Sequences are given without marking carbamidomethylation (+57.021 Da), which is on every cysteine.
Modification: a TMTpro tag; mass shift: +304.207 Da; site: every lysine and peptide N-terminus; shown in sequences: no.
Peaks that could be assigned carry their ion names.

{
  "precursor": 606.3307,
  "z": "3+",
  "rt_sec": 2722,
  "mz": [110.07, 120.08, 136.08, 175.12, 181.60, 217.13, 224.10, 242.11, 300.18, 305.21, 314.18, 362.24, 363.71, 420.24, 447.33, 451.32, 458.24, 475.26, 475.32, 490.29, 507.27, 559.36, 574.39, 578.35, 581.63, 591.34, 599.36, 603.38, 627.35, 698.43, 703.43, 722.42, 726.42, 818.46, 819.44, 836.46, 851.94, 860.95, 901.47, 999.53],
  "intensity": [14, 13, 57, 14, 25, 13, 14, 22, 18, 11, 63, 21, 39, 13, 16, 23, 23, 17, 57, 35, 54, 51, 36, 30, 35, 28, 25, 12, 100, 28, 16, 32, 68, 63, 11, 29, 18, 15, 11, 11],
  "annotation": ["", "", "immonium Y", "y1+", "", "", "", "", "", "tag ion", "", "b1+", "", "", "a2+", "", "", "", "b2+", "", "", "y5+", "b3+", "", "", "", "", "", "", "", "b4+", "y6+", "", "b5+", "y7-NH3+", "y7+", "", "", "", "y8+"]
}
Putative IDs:
- GIVEDYNYGTLLR (99%)
Formula: C76[13C]7H130N18[15N]2O25 | Calculated mass: 1815.9692 Da | Neutral mass: 1815.970 Da | Termini: one end was not made by the enzyme | Stretches of unproven order: G9-L12

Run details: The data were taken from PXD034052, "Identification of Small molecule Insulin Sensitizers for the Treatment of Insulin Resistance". The sample material stems from Mus musculus. Conditions of this sample: multiplex: pooled TMTpro-16plex channels of mixed experimental conditions. The protease here was trypsin. Instrument = Orbitrap Eclipse; fragmentation = HCD.